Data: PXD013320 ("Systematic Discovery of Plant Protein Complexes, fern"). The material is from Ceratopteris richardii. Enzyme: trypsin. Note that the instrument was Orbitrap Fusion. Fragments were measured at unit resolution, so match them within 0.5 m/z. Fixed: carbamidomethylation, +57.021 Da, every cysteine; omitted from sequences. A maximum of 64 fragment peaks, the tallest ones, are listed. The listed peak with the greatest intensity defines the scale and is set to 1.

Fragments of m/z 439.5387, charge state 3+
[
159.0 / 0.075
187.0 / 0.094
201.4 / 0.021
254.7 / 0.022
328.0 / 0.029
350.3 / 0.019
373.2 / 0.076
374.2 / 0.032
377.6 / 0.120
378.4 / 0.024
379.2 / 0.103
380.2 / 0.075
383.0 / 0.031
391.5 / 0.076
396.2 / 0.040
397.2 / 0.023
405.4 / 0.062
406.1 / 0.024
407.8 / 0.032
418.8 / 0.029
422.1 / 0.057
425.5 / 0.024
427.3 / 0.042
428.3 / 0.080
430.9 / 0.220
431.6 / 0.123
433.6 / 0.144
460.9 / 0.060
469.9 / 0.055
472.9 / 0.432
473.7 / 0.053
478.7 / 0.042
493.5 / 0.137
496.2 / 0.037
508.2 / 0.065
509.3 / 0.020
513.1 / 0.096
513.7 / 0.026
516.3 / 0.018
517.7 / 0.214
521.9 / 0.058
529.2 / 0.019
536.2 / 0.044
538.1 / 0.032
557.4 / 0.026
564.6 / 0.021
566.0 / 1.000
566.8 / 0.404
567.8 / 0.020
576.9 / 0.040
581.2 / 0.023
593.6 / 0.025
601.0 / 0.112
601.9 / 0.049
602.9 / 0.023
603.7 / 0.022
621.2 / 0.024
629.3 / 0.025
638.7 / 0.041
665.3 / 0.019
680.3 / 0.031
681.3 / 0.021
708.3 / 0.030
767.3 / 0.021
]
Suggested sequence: DAWAHDLEFGR [0.50]; DAWAHDIEFGR [0.50]
Leucine and isoleucine cannot be told apart here.
Measured neutral mass: 1315.594 Da
Marked peaks for the first candidate:
b2	187.0
b3	373.2
y9+++	377.6
y3	379.2
y7-H2O++	428.3
precursor-H2O+++	433.6
y8++	472.9
y4	508.2
y4 13C	509.3
y9++	566.0
b5	581.2
y5	621.2